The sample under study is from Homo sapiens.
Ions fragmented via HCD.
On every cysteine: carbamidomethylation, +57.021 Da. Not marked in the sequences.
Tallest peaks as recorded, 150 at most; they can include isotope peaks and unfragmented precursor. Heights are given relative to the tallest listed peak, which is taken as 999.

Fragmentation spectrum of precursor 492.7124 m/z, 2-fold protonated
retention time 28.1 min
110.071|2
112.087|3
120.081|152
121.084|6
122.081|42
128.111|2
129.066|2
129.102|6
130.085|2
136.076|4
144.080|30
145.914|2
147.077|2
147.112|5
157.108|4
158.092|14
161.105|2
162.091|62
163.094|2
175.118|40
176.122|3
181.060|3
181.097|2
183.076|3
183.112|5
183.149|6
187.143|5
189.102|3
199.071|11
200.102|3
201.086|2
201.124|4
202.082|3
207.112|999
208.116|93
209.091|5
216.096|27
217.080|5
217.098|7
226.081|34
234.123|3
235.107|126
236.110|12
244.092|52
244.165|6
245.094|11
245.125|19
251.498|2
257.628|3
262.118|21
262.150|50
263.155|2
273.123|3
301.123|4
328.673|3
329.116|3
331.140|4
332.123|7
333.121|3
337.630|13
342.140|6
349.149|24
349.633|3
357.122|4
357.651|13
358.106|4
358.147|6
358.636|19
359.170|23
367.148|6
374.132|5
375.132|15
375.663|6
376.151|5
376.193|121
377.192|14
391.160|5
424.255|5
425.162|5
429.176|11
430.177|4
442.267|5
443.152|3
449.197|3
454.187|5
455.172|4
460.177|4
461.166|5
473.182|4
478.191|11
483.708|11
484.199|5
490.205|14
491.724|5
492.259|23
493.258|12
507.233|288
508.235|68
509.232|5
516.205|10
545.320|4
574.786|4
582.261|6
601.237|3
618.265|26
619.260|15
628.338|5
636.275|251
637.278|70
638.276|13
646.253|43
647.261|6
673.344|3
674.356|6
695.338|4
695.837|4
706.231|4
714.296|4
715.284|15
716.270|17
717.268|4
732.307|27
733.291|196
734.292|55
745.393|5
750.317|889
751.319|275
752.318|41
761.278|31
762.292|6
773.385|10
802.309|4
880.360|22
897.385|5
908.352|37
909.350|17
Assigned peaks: y_1 +R (175.118); y_2 +S (262.150); y_3 +N (376.193); y_4 +M (507.233); y_5 +E (636.275); y_6 +N (750.317); y_6²⁺ (375.663); y_7 +F (897.385); y_7²⁺ (449.197); b_2 +SF (235.107); b_3 +N (349.149); b_4 +E (478.191); y_1-H2O (157.108); y_1-NH3 (158.092); y_2-NH3 (245.125); y_3-NH3 (359.170); y_4-NH3 (490.205); y_5-H2O (618.265); y_6-H2O (732.307); y_6-NH3 (733.291); y_6-NH3²⁺ (367.148); y_7-NH3 (880.360); b_3-H2O (331.140); b_3-NH3 (332.123); b_4-H2O (460.177); b_4-NH3 (461.166); a_2 (207.112); parent-H2O²⁺ (483.708); parent-NH3²⁺ (484.199); internal NS (202.082); internal NE-CO (216.096); internal NE-H2O (226.081); internal FN-CO (234.123); internal NE (244.092); internal FN (262.118); internal MNS (333.121); internal NEM-H2O (357.122); internal NEM (375.132); internal FNE (391.160); Imm-R-NH3 (112.087); Imm-F (120.081); Imm-F+i (121.084); y_1+i (176.122); a_2+i (208.116); internal NE-CO+i (217.098); b_2+i (236.110); internal NE+i (245.094); y_2+i (263.155); y_4+i (508.235); y_5+i (637.278); y_5+2i (638.276); y_6-NH3+i (734.292); y_6+i (751.319); y_6+2i (752.318)
Rank 1: SFNEMNSR
ID confidence: near certain
Mods: none
Molecular formula: C39H61N13O15S
Precursor error: -2.9 ppm
Share of listed intensity explained: 86%
Organism: Homo sapiens
Observed mass: 983.410 Da